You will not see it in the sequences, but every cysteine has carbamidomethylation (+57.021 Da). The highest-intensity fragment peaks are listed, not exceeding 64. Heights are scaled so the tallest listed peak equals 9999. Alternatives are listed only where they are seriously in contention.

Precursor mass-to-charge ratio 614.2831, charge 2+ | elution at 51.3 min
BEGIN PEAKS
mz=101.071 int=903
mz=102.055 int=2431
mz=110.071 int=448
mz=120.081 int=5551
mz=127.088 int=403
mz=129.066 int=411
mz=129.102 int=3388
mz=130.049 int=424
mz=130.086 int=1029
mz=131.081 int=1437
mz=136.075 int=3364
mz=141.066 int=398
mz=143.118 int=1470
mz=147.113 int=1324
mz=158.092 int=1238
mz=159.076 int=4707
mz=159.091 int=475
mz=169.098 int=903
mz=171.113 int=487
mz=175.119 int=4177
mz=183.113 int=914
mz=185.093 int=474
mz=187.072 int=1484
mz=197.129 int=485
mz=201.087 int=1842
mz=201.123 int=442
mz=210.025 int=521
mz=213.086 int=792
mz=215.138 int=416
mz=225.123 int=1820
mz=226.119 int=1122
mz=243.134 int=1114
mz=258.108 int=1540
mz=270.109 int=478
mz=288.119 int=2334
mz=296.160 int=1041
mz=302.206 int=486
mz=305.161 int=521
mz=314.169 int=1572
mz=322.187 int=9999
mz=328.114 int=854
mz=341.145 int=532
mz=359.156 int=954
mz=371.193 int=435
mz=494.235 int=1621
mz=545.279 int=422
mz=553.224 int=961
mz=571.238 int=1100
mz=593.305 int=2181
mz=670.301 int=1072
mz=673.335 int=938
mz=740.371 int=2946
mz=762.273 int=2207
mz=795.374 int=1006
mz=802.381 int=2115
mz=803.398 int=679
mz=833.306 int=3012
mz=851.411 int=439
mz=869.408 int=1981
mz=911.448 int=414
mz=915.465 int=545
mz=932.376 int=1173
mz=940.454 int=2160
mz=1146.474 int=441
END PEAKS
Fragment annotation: 175.119: y1 +R, 322.187: y2 +F, 494.235: y4 +GD, 593.305: y5 +V, 740.371: y6 +F, 869.408: y7 +E, 940.454: y8 +A, 159.076: b2 +TG, 288.119: b3 +E, 359.156: b4 +A, 158.092: y1-NH3, 305.161: y2-NH3, 851.411: y7-H2O, 141.066: b2-H2O, 270.109: b3-H2O, 341.145: b4-H2O, 131.081: a2, 187.072: int(GE), 201.087: int(EA), 258.108: int(GEA), 102.055: immonium E, 120.081: immonium F
Likeliest peptide: TGEAEFVGDFR - very high
Formula: C54H78N14O19; Theoretical neutral mass: 1226.5568 Da; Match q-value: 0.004; Measured neutral mass: 1226.552 Da; Peptide ends: one end was not made by the enzyme; Order not shown by the fragments: T1-G2, G8-D9

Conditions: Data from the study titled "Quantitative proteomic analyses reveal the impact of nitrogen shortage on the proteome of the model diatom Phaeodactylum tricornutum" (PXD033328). The sample originates from Phaeodactylum tricornutum. Sample details: strain: Pt1 CCMP2561; material: cells; time: 7 days. The digest was prepared with trypsin. Acquisition details: instrument Q Exactive HF, fragmentation HCD.